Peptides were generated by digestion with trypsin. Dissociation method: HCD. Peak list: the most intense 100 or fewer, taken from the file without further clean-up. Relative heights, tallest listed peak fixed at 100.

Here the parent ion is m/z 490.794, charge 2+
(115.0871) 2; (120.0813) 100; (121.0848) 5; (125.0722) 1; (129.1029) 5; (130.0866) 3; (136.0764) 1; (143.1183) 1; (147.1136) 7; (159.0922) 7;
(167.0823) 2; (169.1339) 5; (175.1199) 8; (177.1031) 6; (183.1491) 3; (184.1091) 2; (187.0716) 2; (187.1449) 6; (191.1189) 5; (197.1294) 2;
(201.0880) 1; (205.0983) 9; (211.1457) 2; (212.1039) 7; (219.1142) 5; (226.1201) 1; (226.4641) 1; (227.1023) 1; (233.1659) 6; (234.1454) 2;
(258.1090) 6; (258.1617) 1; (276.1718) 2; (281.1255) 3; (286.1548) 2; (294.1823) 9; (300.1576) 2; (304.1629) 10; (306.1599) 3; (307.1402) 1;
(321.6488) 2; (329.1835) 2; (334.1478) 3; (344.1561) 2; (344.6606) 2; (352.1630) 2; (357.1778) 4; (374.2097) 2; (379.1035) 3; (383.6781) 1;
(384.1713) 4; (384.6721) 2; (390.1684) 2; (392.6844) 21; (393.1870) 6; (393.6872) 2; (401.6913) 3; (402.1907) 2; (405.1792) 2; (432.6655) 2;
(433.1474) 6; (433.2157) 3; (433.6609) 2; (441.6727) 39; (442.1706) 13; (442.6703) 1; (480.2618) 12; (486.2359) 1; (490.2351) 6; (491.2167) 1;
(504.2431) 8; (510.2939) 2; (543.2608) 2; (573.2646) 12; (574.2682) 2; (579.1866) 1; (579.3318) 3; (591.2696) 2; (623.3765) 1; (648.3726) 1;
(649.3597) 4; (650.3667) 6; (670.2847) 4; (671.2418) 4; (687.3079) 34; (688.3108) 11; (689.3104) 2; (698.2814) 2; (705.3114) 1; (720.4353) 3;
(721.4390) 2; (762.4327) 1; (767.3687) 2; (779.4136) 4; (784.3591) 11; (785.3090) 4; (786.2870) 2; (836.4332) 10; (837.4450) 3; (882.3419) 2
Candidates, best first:
1. FLPIYLSK (prob. 0.98)
Chemical formula: C50H77N9O11 | Calculated mass: 979.5743 Da | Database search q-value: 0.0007
Identified fragments:
* 120.08 = immonium F
* 147.11 = y1
* 233.17 = a2
* 129.10 = y1-H2O
* 121.08 = immonium F iso1
* 130.09 = y1-NH3
* 720.44 = y6
* 374.21 = int PIY
* 510.29 = y4
* 234.15 = y2
* 721.44 = y6 iso1
* 136.08 = immonium Y
* 623.38 = y5